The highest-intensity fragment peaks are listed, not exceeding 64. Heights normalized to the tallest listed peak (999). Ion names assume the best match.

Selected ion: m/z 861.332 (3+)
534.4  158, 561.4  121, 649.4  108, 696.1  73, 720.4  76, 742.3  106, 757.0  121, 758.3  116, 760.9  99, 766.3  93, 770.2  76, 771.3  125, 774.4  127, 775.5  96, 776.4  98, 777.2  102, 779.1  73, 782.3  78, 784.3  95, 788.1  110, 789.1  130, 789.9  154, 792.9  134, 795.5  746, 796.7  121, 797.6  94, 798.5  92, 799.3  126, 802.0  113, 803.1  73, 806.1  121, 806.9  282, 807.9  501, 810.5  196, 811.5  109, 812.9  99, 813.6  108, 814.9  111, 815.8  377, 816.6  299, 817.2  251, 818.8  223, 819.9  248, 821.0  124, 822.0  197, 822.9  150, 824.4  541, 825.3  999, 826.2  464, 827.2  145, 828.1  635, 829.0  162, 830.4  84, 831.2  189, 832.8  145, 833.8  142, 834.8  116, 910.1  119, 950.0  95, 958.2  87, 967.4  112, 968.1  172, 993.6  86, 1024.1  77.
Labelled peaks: {"534.4": "y5", "720.4": "y7", "1024.1": "y19^2+", "649.4": "b6", "825.3": "b16-H3PO4^2+"}
Potential peptides:
* GTM[Oxidation]DDIS[Phospho]QEEGSSQGEDSVSGSQR: tentative
* GTM[Oxidation]DDISQEEGSS[Phospho]QGEDSVSGSQR: speculative
* GTM[Oxidation]DDISQEEGS[Phospho]SQGEDSVSGSQR: speculative
* GTM[Oxidation]DDISQEEGSSQGEDS[Phospho]VSGSQR: speculative
Source protein: Structural maintenance of chromosomes protein 1A (SMC1A, Q14683)
Species: Homo sapiens
Measured neutral mass: 2580.974 Da

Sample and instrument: Sample origin: Homo sapiens. Conditions of this sample: strain: HEK293 SHP2 knockout; material: cells; genotype: wild-type SHP2; treatment: EGF. Peptides were produced with trypsin as the protease. Spectra from LTQ Orbitrap Velos, fragmentation method CID. Fragments were measured at unit resolution, so match them within 0.5 m/z.